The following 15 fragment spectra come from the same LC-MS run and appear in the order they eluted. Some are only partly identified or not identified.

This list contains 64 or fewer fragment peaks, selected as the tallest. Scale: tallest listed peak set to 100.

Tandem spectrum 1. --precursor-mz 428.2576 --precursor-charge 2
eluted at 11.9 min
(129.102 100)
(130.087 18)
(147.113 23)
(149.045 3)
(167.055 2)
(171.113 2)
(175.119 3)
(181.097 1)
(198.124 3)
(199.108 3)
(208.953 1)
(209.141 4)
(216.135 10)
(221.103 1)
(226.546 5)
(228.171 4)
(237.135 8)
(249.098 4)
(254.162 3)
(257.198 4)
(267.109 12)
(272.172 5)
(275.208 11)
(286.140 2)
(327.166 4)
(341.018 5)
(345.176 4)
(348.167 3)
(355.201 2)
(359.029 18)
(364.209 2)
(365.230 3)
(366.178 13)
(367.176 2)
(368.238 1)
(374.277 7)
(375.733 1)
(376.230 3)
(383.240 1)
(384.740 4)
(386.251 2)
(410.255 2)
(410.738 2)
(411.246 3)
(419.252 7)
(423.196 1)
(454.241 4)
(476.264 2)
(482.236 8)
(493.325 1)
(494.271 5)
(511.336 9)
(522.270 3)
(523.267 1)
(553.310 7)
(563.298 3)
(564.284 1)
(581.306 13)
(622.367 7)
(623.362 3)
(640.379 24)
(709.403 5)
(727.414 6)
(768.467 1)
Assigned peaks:
ion	m/z
y1 +K	147.113
y2 +K	275.208
y3 +V	374.277
y4 +H	511.336
y5 +E	640.379
y6 +K	768.467
y6^2+	384.740
b2 +SK	216.135
b3 +E	345.176
b4 +H	482.236
b5 +V	581.306
b6 +K	709.403
b6^2+	355.201
y1-H2O	129.102
y1-NH3	130.087
y2-H2O	257.198
y4-H2O	493.325
y5-H2O	622.367
y6-H2O^2+	375.733
y6-NH3^2+	376.230
b2-H2O	198.124
b2-NH3	199.108
b3-H2O	327.166
b5-H2O	563.298
b5-NH3	564.284
a4	454.241
a5	553.310
parent-H2O^2+	419.252
HV-CO internal	209.141
VK internal	228.171
HV internal	237.135
EH-H2O internal	249.098
EH internal	267.109
EHV-H2O internal	348.167
HVK internal	365.230
EHV internal	366.178
KEHV internal	494.271
Match: SKEHVKK
Estimated confidence: 99%
Lower-ranked matches: -
Chemical formula: C37H66N12O11
Theoretical neutral mass: 854.4974 Da
Mass error: +3.8 ppm
Explained intensity: 80%
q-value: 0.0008
Observed mass: 854.501 Da

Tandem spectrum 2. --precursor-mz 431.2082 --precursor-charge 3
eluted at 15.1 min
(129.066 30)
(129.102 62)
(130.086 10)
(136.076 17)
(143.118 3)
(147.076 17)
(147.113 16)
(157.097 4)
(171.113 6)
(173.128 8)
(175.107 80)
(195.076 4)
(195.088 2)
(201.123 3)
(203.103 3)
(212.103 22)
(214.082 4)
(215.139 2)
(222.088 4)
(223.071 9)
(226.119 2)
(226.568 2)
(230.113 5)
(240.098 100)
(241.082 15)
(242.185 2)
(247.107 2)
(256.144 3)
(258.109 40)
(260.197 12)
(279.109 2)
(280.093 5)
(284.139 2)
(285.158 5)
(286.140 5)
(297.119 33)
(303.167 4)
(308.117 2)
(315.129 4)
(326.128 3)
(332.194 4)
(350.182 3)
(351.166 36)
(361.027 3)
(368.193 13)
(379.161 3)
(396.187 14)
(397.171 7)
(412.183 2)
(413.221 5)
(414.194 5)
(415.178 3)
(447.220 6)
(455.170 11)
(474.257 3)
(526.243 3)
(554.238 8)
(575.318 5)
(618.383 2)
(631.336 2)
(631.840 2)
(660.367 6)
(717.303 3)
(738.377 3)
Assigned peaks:
ion	m/z
y1 +K	147.113
y3 +GQ	332.194
y4 +D	447.220
y5 +K	575.318
y6 +Y	738.377
b2 +HG	195.088
b3 +M	326.128
b4 +E	455.170
b5 +V	554.238
b6 +Y	717.303
y1-H2O	129.102
y1-NH3	130.086
b3-H2O	308.117
b7-H2O^2+	414.194
a5	526.243
imm. Y	136.076
Match: HGMEVYKDGQK
Estimated confidence: 90%
Lower-ranked matches: -
Chemical formula: C55H86N16O18S
Theoretical neutral mass: 1290.6027 Da
Mass error: +0.1 ppm
Explained intensity: 23%
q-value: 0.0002
Observed mass: 1290.603 Da

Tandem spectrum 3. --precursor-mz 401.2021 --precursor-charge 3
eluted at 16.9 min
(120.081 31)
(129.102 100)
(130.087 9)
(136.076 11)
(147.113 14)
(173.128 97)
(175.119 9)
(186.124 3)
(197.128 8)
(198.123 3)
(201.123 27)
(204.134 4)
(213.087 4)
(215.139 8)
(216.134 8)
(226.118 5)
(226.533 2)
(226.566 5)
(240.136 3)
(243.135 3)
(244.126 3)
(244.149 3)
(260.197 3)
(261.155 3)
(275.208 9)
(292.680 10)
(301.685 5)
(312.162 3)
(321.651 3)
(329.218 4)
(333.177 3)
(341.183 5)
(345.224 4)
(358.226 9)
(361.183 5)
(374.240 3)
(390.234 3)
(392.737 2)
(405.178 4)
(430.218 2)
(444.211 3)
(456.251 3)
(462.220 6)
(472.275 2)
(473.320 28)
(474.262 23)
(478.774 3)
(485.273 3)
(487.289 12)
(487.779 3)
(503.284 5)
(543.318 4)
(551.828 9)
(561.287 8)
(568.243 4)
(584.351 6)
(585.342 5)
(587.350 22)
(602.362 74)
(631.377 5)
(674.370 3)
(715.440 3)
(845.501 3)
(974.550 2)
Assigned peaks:
ion	m/z
y1 +K	147.113
y2 +K	275.208
y3 +D	390.234
y4 +P	487.289
y4^2+	244.149
b3 +M[Oxidation]KE	405.178
b4 +Y	568.243
y1-H2O	129.102
y1-NH3	130.087
b3-CH4SO	341.183
imm. F	120.081
imm. Y	136.076
Match: M[Oxidation]KEYFPDKK
Estimated confidence: 90%
Lower-ranked matches: -
Chemical formula: C55H84N12O16S
Theoretical neutral mass: 1200.5849 Da
Mass error: -0.4 ppm
Explained intensity: 30%
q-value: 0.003
Observed mass: 1200.584 Da

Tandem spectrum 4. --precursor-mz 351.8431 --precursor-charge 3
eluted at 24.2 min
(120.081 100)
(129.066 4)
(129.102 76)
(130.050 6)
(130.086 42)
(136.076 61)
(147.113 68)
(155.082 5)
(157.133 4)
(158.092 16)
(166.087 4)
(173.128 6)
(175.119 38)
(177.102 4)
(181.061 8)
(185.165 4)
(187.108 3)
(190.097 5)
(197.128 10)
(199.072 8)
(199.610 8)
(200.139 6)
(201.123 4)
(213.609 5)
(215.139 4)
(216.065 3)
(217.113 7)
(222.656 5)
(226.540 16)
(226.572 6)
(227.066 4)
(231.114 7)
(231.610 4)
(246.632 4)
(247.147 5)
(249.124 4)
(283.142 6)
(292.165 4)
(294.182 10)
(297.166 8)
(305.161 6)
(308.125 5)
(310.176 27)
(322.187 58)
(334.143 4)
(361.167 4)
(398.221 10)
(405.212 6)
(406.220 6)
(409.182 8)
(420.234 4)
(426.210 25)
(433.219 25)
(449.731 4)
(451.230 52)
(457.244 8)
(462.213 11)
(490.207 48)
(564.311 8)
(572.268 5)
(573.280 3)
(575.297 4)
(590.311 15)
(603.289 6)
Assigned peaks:
ion	m/z
y1 +R	175.119
y2 +F	322.187
y3 +E	451.230
y4 +I	564.311
b3 +M[Oxidation]RG	361.167
b4 +E	490.207
b5 +I	603.289
y1-NH3	158.092
y2-NH3	305.161
y3-H2O	433.219
y3-H2O^2+	217.113
b3-CH4SO	297.166
b4-CH4SO	426.210
a4	462.213
a5	575.297
imm. F	120.081
Match: M[Oxidation]RGEIEFR
Estimated confidence: 99%
Lower-ranked matches: -
Chemical formula: C44H72N14O14S
Theoretical neutral mass: 1052.5073 Da
Mass error: +0.1 ppm
Explained intensity: 44%
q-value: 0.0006
Observed mass: 1052.507 Da

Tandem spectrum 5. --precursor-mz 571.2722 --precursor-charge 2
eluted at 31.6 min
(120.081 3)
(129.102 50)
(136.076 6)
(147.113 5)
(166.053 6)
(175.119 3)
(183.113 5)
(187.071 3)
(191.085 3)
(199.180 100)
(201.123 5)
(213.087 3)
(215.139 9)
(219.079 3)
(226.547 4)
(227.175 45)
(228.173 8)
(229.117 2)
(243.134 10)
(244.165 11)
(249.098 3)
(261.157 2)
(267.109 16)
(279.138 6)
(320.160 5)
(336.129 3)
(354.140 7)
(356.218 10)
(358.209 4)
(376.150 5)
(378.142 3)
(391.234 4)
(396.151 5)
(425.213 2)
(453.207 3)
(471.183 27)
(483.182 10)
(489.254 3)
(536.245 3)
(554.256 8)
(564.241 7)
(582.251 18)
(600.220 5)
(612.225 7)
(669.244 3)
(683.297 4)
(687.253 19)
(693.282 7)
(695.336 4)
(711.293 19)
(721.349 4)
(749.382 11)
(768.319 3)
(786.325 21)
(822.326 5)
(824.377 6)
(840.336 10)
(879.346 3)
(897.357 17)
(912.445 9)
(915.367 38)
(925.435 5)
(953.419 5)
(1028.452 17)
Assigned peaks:
ion	m/z
y4	471.183
y5 +E	600.220
y6 +S	687.253
y7 +V	786.325
y8 +E	915.367
y9 +L	1028.452
b2 +IL	227.175
b3 +E	356.218
y2-H2O	187.071
y6-H2O	669.244
y7-H2O	768.319
y8-H2O	897.357
a2	199.180
EV-CO internal	201.123
LE-CO internal	215.139
EV internal	229.117
LE internal	243.134
EH-H2O internal	249.098
EH internal	267.109
SEH-H2O internal	336.129
SEH internal	354.140
EHE-H2O internal	378.142
EHE internal	396.151
VSEH internal	453.207
SEHE internal	483.182
Match: ILEVSEHEEG
Estimated confidence: 99%
Lower-ranked matches: -
Chemical formula: C48H76N12O20
Theoretical neutral mass: 1140.5299 Da
Mass error: -0.0 ppm
Explained intensity: 58%
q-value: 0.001
Observed mass: 1140.530 Da

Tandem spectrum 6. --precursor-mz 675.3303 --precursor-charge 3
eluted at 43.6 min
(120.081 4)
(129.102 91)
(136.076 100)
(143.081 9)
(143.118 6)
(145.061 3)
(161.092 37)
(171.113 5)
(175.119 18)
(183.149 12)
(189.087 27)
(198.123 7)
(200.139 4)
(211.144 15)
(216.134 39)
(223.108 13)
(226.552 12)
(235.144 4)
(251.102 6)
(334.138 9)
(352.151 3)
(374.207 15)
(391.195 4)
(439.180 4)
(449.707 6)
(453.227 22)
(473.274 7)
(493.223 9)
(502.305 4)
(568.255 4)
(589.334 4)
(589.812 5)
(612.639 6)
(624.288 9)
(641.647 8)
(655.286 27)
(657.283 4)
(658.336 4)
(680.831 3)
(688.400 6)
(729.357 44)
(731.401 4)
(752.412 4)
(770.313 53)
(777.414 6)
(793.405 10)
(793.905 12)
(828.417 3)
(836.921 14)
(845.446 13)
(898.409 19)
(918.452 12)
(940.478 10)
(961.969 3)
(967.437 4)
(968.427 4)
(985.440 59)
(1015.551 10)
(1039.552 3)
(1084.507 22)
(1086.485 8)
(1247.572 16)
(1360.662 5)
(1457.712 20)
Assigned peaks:
ion	m/z
y1 +R	175.119
y3 +FM	453.227
y4 +D	568.255
y5 +S	655.286
y6 +D	770.313
y7 +K	898.409
y7^2+	449.707
y8 +S	985.440
y8^2+	493.223
y9 +V	1084.507
y10 +Y	1247.572
y10^2+	624.288
y11 +L	1360.662
y11^2+	680.831
y12 +P	1457.712
y12^2+	729.357
y13^2+ +K	793.405
y14^2+ +S	836.921
y15^2+ +Y	918.452
y15^3+	612.639
y16^2+ +S	961.969
y16^3+	641.647
b2 +TS	189.087
b3 +Y	352.151
b4 +S	439.180
b7 +KPL	777.414
b8 +Y	940.478
b9 +V	1039.552
y8-H2O	967.437
b3-H2O	334.138
a2	161.092
PL-CO internal	183.149
SK-H2O internal	198.123
PL internal	211.144
SK internal	216.134
SY-CO internal	223.108
SY internal	251.102
PLY internal	374.207
PLYV internal	473.274
KPLY internal	502.305
PLYVSK internal	688.400
imm. F	120.081
imm. Y	136.076
y13^2+ isotope	793.905
Match: TSYSKPLYVSKDSDFMR
Estimated confidence: 99%
Lower-ranked matches: -
Chemical formula: C90H138N22O29S
Theoretical neutral mass: 2022.9721 Da
Mass error: -1.5 ppm
Explained intensity: 79%
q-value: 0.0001
Observed mass: 2022.969 Da

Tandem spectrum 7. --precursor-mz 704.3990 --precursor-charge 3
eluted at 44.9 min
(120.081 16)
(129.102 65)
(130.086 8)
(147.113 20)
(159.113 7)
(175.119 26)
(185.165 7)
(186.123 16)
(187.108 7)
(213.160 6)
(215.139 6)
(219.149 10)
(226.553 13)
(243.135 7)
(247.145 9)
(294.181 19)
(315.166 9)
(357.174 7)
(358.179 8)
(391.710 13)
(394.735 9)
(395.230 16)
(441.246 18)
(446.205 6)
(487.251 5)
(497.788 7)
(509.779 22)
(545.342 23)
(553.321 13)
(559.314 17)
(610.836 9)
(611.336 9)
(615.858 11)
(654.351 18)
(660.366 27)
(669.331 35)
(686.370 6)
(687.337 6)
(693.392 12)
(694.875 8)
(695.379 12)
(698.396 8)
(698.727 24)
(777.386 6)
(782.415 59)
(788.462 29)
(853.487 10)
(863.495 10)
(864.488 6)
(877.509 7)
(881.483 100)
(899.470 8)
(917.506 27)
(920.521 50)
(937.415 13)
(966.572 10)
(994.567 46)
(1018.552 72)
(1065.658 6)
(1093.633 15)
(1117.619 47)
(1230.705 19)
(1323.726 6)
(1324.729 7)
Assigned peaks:
ion	m/z
y1 +R	175.119
y4 +KIE	545.342
y5 +D	660.366
y6 +K	788.462
y6^2+	394.735
y7 +E	917.506
y8 +T	1018.552
y8^2+	509.779
y9 +V	1117.619
y9^2+	559.314
y10 +I	1230.705
y10^2+	615.858
y15^2+	877.509
b3 +NSR	358.179
b6 +PVD	669.331
b7 +L	782.415
b7^2+	391.710
b8 +V	881.483
b8^2+	441.246
b9 +I	994.567
b9^2+	497.788
b10 +V	1093.633
b12 +TE	1323.726
a8	853.487
a9	966.572
parent-H2O^3+	698.396
parent-NH3^3+	698.727
LV-CO internal	185.165
LV internal	213.160
IE-CO internal	215.139
IE internal	243.135
b12 isotope	1324.729
Match: NSRPVDLVIVTEKDKIER
Estimated confidence: 99%
Lower-ranked matches: -
Chemical formula: C91H159N27O30
Theoretical neutral mass: 2110.1746 Da
Mass error: +0.3 ppm
Explained intensity: 63%
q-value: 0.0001
Observed mass: 2110.175 Da

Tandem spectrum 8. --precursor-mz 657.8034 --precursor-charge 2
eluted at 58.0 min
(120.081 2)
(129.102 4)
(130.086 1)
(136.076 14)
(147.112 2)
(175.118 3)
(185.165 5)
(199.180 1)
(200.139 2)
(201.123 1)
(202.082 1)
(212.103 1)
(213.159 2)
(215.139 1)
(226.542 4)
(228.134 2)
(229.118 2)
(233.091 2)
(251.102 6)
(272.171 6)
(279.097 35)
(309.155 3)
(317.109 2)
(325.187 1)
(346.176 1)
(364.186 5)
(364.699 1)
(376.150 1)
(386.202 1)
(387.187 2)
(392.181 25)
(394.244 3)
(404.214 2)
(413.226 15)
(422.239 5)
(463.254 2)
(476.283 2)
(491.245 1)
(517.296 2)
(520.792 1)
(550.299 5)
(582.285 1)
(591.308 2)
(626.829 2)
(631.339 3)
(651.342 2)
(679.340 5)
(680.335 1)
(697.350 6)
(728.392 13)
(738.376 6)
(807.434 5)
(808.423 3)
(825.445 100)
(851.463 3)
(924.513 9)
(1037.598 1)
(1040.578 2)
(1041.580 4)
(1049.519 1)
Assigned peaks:
ion	m/z
y1 +R	175.118
y4 +TSI	476.283
y5 +D	591.308
y6 +F	738.376
y7 +L	851.463
b2 +SN	202.082
b3 +D	317.109
y9-CH4SO	1049.519
imm. F	120.081
Match: SNDM[Oxidation]LFDTSIR
Estimated confidence: 90%
Lower-ranked matches: -
Chemical formula: C54H87N15O21S
Theoretical neutral mass: 1313.5922 Da
Mass error: +0.1 ppm
Explained intensity: 6%
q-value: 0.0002
Observed mass: 1313.592 Da
Likely interfering peptide: YDIVPPNIQEK, 2+, precursor 658.35. Ions: y1 147.112, b2 279.097, b3 392.181, y3 404.214, b4 491.245, y4 517.296, y5 631.339, y6 728.392, y7 825.445, y8 924.513, y9 1037.598

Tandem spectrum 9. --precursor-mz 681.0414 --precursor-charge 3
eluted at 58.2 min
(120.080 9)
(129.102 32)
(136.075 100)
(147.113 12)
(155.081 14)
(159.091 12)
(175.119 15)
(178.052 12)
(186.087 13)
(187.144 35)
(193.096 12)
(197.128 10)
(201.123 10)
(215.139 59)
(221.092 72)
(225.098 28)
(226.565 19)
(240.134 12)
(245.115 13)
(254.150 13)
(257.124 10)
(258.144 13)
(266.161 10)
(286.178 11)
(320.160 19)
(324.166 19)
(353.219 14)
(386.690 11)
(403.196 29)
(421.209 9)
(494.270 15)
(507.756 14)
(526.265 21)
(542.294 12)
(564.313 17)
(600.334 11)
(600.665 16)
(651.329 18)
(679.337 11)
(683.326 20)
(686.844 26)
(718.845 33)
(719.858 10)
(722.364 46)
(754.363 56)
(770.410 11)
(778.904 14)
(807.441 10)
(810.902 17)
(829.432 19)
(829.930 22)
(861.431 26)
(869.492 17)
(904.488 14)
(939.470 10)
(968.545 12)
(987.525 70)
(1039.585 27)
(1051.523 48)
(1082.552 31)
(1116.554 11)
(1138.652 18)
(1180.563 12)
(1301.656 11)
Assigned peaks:
ion	m/z
y1 +K	147.113
y10	1082.552
y17^3+	600.334
y1-H2O	129.102
y2-NH3	201.123
y5-NH3	564.313
b10-NH3	1039.585
a2	215.139
imm. F	120.080
imm. Y	136.075
y17^3+ isotope	600.665
Match: EIPGVVVHKPEGAFYLSAK
Estimated confidence: 60%
Lower-ranked matches: something unlisted, probability 40%
Observed mass: 2040.102 Da
Likely interfering peptide: YGVTIAAGQEPM[Oxidation]KDEIFR, 3+, precursor 681.01. Ions: y1 175.119, b2 221.092, b3 320.160, b4 421.209, y5 679.337, y6 807.441, y8 1051.523, y9 1180.563

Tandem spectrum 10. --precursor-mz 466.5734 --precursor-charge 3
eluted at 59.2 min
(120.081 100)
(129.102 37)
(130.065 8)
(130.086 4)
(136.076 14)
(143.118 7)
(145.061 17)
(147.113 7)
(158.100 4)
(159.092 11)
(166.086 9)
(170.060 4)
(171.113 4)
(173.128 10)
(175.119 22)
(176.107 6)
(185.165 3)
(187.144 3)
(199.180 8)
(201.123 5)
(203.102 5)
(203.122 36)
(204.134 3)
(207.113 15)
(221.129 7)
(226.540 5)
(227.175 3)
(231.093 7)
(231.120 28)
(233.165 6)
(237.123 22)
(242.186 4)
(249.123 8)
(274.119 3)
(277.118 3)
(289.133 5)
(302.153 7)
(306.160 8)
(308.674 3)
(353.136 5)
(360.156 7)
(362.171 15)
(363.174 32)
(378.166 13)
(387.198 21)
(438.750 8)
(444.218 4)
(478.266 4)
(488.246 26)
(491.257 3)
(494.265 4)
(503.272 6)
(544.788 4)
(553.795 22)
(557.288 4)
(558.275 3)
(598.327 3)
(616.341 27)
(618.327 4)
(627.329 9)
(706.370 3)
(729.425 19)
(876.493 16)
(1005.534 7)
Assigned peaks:
ion	m/z
y1 +R	175.119
y3 +PD	387.198
y4 +T	488.246
y5 +K	616.341
y5^2+	308.674
y6 +L	729.425
y7 +F	876.493
y7^2+	438.750
y8 +E	1005.534
y8^2+	503.272
y9^2+ +T	553.795
y10^2+ +F	627.329
b2 +GS	145.061
y5-H2O	598.327
y8-H2O^2+	494.265
y9-H2O^2+	544.788
y10-H2O^2+	618.327
b3-H2O	274.119
FT-CO internal	221.129
LK internal	242.186
FT internal	249.123
EF internal	277.118
FTE-H2O internal	360.156
FTE internal	378.166
imm. F	120.081
Match: GSFTEFLKTPDR
Estimated confidence: 99%
Lower-ranked matches: -
Chemical formula: C63H96N16O20
Theoretical neutral mass: 1396.6987 Da
Mass error: -0.2 ppm
Explained intensity: 50%
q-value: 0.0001
Observed mass: 1396.698 Da

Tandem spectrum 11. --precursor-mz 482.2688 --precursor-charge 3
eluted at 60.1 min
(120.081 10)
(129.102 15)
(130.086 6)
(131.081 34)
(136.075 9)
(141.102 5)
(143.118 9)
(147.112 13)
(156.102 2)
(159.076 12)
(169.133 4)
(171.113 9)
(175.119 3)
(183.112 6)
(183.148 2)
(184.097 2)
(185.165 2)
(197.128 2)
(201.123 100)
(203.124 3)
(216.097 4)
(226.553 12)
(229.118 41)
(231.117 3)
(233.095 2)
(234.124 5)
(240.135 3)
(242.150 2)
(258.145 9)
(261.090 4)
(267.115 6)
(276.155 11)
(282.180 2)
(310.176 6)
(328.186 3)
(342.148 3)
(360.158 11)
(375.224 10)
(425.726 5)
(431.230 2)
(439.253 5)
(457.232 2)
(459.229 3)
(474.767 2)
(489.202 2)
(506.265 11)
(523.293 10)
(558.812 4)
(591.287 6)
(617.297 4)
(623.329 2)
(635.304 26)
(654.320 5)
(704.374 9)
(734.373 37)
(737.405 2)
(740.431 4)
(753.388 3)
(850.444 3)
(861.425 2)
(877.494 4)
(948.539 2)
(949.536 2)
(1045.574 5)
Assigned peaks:
ion	m/z
y1 +K	147.112
y2 +Y	310.176
y6	740.431
y7 +H	877.494
y7^2+	439.253
y8^2+ +A	474.767
y9 +P	1045.574
y9^2+	523.293
y10^2+ +A	558.812
b2 +SA	159.076
b3 +G	216.097
y1-H2O	129.102
y1-NH3	130.086
a2	131.081
APA internal	240.135
AGL internal	242.150
LAP internal	282.180
PAHGLF internal	623.329
imm. F	120.081
imm. Y	136.075
Match: SAGLAPAHGLFLYK
Estimated confidence: 99%
Lower-ranked matches: -
Chemical formula: C69H105N17O17
Theoretical neutral mass: 1443.7874 Da
Mass error: -2.0 ppm
Explained intensity: 28%
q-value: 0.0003
Observed mass: 1443.785 Da
Likely interfering peptide: DLVEMVEK, 2+, precursor 481.75. Ions: b2 229.118, y2 276.155, b3 328.186, y3 375.224, b4 457.232, y4 506.265, y5 635.304, y6 734.373

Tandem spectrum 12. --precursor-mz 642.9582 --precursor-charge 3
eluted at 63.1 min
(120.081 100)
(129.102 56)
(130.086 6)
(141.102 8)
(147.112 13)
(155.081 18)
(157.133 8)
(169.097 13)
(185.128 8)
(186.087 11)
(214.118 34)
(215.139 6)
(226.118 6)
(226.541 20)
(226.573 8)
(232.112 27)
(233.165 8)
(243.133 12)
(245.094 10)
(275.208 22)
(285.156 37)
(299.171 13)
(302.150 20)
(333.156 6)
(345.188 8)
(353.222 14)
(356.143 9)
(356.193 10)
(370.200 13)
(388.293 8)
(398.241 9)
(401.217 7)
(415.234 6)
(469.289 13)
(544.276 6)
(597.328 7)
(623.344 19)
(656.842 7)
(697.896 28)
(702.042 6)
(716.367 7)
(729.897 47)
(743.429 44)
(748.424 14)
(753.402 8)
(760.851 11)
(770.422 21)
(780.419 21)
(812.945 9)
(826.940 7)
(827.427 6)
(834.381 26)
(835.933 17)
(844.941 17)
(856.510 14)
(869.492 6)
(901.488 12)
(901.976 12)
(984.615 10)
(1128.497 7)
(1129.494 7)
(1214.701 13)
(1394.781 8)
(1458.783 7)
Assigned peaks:
ion	m/z
y12^2+	760.851
y13^2+ +F	834.381
a2	232.112
imm. F	120.081
Match: C[Carbamidomethyl]VFC[Carbamidomethyl]DMINQERIEGR
Estimated confidence: 60%
Lower-ranked matches: something unlisted, probability 40%
Observed mass: 1925.853 Da

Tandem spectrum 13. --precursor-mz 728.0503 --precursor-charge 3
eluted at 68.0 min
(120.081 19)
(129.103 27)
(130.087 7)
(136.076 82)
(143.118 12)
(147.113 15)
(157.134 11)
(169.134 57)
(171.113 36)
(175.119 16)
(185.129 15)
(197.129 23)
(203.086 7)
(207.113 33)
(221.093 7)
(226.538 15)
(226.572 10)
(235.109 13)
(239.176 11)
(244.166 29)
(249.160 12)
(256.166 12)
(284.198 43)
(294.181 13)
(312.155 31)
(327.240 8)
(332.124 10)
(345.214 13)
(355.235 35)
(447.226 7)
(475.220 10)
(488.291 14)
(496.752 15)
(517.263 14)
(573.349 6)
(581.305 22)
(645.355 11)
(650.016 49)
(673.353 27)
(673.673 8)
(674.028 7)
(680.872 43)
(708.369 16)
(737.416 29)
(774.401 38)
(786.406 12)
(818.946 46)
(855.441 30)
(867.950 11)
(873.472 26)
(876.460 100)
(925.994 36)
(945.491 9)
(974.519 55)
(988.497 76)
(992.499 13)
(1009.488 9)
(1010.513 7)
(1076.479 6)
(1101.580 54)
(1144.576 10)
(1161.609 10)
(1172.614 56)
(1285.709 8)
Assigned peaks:
ion	m/z
y1 +R	175.119
y4 +ELR	573.349
y9	1161.609
y9^2+	581.305
y10^2+ +K	645.355
y11^2+ +A	680.872
y12^2+ +L	737.416
y13^2+ +Y	818.946
y14^2+ +D	876.460
y15^2+ +V	925.994
y16^2+ +P	974.519
y16^3+	650.016
b2 +YA	235.109
y9-NH3	1144.576
y14-NH3^2+	867.950
a2	207.113
PVD internal	312.155
PVDY internal	475.220
imm. F	120.081
imm. Y	136.076
Match: YAPVDYLAKPFTQDELRR
Estimated confidence: 99%
Lower-ranked matches: -
Chemical formula: C100H152N26O29
Theoretical neutral mass: 2181.1219 Da
Mass error: +3.3 ppm
Explained intensity: 42%
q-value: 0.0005
Observed mass: 2181.129 Da
Likely interfering peptide: YGM[Oxidation]ELHDLTIHFANTQFK, 3+, precursor 727.69. Ions: y1 147.113, b2 221.093, y2 294.181, y6 708.369, y7 855.441, y8 992.499, b9 1076.479

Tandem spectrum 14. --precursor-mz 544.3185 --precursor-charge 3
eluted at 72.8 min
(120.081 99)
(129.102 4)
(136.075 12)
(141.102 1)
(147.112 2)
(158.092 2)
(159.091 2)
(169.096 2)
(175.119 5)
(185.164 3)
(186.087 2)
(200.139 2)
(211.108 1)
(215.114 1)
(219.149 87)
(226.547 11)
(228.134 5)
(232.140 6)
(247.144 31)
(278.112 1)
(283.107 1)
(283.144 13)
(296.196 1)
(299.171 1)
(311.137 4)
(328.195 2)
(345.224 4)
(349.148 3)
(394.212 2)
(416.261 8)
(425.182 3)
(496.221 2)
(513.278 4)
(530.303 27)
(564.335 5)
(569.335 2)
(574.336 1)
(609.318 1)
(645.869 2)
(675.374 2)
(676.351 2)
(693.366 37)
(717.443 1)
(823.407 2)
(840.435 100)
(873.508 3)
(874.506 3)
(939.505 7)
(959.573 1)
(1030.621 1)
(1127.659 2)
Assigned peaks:
ion	m/z
y1 +K	147.112
y6	717.443
y8 +EI	959.573
y9 +A	1030.621
y10 +P	1127.659
y10^2+	564.335
y11^2+ +Y	645.869
b2 +IN	228.134
y1-H2O	129.102
b2-NH3	211.108
a2	200.139
imm. Y	136.075
Match: INIYPAEIDKTLLK
Estimated confidence: 90%
Lower-ranked matches: -
Chemical formula: C76H127N17O22
Theoretical neutral mass: 1629.9342 Da
Mass error: -0.3 ppm
Explained intensity: 7%
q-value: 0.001
Observed mass: 1629.934 Da
Likely interfering peptide: FVFYNALGR, 2+, precursor 543.79. Ions: y1 175.119, y2 232.140, b2 247.144, y3 345.224, b3 394.212, y4 416.261, y5 530.303, y6 693.366, y7 840.435, y8 939.505

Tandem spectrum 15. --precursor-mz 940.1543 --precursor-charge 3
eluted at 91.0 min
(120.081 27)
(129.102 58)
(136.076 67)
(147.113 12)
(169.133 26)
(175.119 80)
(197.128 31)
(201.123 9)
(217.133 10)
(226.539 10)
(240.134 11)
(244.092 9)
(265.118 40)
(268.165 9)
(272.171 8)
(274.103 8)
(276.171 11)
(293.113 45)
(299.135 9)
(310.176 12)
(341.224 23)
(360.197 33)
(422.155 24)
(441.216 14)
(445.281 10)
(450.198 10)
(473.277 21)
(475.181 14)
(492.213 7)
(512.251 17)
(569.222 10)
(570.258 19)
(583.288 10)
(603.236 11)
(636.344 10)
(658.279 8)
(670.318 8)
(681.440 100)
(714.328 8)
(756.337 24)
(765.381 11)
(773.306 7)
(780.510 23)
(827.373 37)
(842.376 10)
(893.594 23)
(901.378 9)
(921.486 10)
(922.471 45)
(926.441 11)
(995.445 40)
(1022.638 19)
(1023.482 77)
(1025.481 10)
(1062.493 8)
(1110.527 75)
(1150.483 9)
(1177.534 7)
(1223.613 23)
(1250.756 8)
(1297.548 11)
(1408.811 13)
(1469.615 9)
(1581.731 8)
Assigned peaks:
ion	m/z
y1 +R	175.119
y2 +P	272.171
y6	681.440
y6^2+	341.224
y7 +V	780.510
y8 +L	893.594
y9 +E	1022.638
y11 +DL	1250.756
y13 +SA	1408.811
b9	1150.483
b10 +F	1297.548
b14^2+	842.376
b2-H2O	240.134
VPA internal	268.165
SAD internal	274.103
imm. F	120.081
imm. Y	136.076
Match: EKYNIEEEDFISADLELVPALKPR
Estimated confidence: 90%
Lower-ranked matches: -
Chemical formula: C127H200N30O42
Theoretical neutral mass: 2817.4436 Da
Mass error: -0.9 ppm
Explained intensity: 33%
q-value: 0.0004
Observed mass: 2817.441 Da
Likely interfering peptide: YEEFKPSNPFDDQLSPVAWEMYK, 3+, precursor 940.77. Ions: y1 147.113, b2 293.113, y2 310.176, b3 422.155, y3 441.216, b4 569.222, y4 570.258, y5 756.337, y6 827.373, y7 926.441, b8 995.445, y9 1110.527, y10 1223.613, b12 1469.615, y13 1581.731

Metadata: The sample under study is from Fervidobacterium pennivorans DSM 9078. Proteins were subjected to digestion with trypsin. The mass spectrometer used for acquisition was Orbitrap Exploris 480.